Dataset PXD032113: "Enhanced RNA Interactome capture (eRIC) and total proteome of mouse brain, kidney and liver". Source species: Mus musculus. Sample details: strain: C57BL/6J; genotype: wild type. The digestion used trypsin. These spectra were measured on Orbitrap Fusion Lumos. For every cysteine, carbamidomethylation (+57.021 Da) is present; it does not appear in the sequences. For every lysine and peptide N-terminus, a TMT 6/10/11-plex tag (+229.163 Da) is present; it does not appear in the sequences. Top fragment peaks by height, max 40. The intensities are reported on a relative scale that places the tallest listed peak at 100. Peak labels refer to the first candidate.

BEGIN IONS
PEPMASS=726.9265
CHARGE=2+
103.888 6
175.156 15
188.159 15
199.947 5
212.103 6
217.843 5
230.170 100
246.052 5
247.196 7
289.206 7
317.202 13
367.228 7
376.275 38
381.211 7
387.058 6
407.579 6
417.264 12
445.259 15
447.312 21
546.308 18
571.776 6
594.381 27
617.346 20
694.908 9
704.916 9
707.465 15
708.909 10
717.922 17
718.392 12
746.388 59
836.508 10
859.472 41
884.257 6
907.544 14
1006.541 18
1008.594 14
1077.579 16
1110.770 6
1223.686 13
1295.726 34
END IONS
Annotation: tag ion 230.17, b5 746.39, b6 859.47, y1 376.28, y3 594.38, y2 447.31, b4 617.35, b3 546.31, b7 1006.54, p-H2O 2+ 717.92, b8 1077.58, y4 707.47, b2 445.26, y6 907.54, y7 1008.59, b1 317.20, a2 417.26, a5 718.39, y5 836.51, a1 289.21
Rank 1: SQTAELFAK
Assignment confidence: very high, 99%
Competing matches: none found
Error: -0.4 ppm; Backbone bonds with an ion: 8 of 8; Protein match: DnaJ heat shock protein family (Hsp40) member C13 (Dnajc13, D4AFX7); Residues: 1878-1886; Taxon: Mus musculus; Precursor neutral mass: 1451.838 Da